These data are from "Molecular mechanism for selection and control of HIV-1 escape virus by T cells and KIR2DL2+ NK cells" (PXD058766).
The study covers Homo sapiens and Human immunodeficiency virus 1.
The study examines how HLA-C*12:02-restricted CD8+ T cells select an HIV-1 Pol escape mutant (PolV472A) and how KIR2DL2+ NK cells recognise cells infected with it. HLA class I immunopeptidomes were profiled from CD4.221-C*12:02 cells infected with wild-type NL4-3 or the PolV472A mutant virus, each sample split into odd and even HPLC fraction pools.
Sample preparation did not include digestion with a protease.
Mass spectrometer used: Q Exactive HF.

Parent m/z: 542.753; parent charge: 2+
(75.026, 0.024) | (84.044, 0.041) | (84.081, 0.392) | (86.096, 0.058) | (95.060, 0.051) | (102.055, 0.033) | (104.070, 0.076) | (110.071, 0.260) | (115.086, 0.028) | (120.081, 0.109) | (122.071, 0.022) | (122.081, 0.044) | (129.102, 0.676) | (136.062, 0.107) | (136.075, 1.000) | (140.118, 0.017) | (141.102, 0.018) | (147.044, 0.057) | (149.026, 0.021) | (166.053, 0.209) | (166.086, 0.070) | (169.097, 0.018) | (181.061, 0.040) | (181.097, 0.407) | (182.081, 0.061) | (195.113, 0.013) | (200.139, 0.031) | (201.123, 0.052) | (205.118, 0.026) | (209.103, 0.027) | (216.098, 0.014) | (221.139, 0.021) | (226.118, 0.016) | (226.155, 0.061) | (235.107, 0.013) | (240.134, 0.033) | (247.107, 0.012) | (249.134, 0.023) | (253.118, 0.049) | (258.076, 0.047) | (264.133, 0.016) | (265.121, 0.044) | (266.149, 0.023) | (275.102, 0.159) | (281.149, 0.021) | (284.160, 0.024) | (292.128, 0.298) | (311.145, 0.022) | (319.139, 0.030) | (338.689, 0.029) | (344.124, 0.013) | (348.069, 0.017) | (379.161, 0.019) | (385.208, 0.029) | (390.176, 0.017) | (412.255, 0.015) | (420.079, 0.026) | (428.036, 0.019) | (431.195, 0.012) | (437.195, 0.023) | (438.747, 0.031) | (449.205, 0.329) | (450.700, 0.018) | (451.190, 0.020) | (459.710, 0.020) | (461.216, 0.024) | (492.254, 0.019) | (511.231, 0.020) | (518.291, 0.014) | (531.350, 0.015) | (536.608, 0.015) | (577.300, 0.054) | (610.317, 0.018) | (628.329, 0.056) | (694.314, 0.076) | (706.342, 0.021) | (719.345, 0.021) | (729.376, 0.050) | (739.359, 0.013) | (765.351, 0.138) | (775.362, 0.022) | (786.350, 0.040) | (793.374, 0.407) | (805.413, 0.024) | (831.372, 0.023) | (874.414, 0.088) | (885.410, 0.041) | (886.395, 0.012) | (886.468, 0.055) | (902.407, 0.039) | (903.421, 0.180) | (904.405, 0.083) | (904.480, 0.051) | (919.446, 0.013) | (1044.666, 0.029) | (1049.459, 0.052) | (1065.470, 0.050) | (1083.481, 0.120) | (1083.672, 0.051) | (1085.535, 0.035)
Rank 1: YQSEKPSVM[Oxidation]
Probability: 99%
Modifications: oxidation on M9; Formula: C46H73N11O17S; Calculated mass: 1083.4907 Da; Matched intensity: 47%; Backbone bonds with an ion: 7 of 8; Protein match: Protein phosphatase EYA3 (EYA3, Q99504); Residues: 237-245; Species: Homo sapiens; Precursor neutral mass: 1083.491 Da
Fragment assignments: 136.075 -> imm Y; 793.374 -> y7; 84.081 -> imm K-NH3; 449.205 -> y4; 292.128 -> b2; 166.053 -> y1; 903.421 -> y8-H2O; 275.102 -> b2-NH3; 904.405 -> y8-NH3; 577.300 -> y5; 201.123 -> y2-CH4SO; 729.376 -> y7-CH4SO; 265.121 -> y2; 84.044 -> imm E-H2O; 102.055 -> imm E; 385.208 -> y4-CH4SO; 284.160 -> int(PSV); 461.216 -> y8^2; 266.149 -> int(PSV-H2O); 775.362 -> y7-H2O; 706.342 -> y6; 379.161 -> b3; 264.133 -> a2; 412.255 -> int(KPSV); 919.446 -> b8; 431.195 -> y4-H2O